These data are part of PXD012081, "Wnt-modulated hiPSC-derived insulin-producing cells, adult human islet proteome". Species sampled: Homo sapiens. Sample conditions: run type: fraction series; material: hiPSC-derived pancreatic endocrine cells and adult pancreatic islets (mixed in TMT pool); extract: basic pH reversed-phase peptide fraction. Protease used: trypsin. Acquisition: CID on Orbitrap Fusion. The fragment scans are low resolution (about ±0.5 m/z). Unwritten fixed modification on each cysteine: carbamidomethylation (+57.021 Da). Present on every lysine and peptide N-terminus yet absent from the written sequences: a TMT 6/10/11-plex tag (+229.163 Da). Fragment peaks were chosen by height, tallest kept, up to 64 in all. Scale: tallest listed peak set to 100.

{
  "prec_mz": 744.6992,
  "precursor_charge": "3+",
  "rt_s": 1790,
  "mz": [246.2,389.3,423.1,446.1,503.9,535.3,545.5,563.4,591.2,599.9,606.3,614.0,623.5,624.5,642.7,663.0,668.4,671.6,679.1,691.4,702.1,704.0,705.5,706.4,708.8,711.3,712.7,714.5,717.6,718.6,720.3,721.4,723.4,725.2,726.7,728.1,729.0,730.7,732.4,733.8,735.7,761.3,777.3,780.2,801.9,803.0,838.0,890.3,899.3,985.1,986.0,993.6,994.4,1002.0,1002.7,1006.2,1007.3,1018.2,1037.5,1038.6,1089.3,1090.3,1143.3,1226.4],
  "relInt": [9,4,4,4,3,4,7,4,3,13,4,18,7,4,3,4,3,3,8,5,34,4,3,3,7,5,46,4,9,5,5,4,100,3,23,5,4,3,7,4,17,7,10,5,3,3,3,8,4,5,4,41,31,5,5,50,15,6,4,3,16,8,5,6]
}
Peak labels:
1006.2	y10
993.6	b18²⁺
702.1	b5-H2O
726.7	b12²⁺
614.0	b10²⁺
1089.3	b9
1007.3	y10 13C
777.3	b6
717.6	b12-H2O²⁺
246.2	y2
890.3	b7
1090.3	b9 13C
1018.2	b8
1226.4	b10
728.1	y14²⁺
1143.3	y11
780.2	y8
720.3	b5
671.6	y13²⁺
Hits:
  SFAANGIQAHPESSTGSDAR (prob. 99%)
Modified residues: only the fixed ones
Calculated monoisotopic mass: 2231.0770 Da
Protein match: Deoxynucleotidyltransferase terminal-interacting protein 2 (DNTTIP2, Q5QJE6)
Residues: 25-44
Protein's organism: Homo sapiens
Stretches of unproven order: S1-N5, P11-E12, S13-D18, A19-R20